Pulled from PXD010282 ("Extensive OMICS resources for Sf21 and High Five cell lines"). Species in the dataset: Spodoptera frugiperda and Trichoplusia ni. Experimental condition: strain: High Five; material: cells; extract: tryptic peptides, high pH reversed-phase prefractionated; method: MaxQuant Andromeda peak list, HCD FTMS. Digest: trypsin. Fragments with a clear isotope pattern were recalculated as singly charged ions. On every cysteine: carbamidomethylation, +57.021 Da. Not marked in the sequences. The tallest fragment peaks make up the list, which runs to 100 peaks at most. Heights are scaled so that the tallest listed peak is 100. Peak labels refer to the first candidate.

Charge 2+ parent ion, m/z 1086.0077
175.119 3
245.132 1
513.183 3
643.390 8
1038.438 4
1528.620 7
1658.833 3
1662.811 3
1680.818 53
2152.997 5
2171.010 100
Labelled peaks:
| m/z | ion |
|---|---|
| 175.119 | y1 |
| 643.390 | y6 |
| 1680.818 | y16 |
| 245.132 | b2 |
| 1528.620 | b14 |
| 1662.811 | y16-H2O |
| 2171.010 | parent |
Possible identities:
#1 MLMDPMGGIVMTNDGNAILR plus a sodium ion in place of a proton (+21.982 Da), site not determined - weak
Measured neutral mass: 2170.001 Da